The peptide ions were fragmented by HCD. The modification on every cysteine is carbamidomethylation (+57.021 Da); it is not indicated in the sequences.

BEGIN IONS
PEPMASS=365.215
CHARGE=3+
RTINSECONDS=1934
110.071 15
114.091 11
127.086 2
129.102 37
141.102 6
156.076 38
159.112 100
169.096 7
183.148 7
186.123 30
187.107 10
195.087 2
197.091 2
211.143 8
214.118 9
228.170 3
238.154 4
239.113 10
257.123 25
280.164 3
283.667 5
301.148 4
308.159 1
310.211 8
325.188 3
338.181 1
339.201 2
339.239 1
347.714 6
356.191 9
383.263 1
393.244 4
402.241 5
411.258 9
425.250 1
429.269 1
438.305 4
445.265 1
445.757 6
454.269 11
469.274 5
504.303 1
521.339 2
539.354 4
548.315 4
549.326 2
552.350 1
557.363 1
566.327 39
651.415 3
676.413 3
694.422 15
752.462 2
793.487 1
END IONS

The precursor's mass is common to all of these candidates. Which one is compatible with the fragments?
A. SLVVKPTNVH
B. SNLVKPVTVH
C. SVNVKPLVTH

C
b and y ions matched to peaks: 1 for A, 2 for B and 12 for C.

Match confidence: very high, 99%
Fragment ions: a(2) = 159.112; y(5) = 566.327; y(1) = 156.076; internal VN-CO = 186.123; y(2) = 257.123; y(6) = 694.422; immonium H = 110.071; y(8)^2 = 454.269; y(2)-H2O = 239.113; b(2) = 187.107; y(3) = 356.191; internal VN = 214.118; internal PLVT = 411.258; internal PL = 211.143; internal PLV = 310.211; b(2)-H2O = 169.096; internal PL-CO = 183.148; y(8)-NH3^2 = 445.757; y(6)^2 = 347.714; y(4) = 469.274; y(5)^2 = 283.667; internal VKPL = 438.305; y(5)-H2O = 548.315; b(3) = 301.148; y(6)-H2O = 676.413; internal VK = 228.170; y(6)-NH3^2 = 339.201; internal KPL = 339.239; y(3)-H2O = 338.181; y(7) = 793.487; y(8)-H2O^2 = 445.265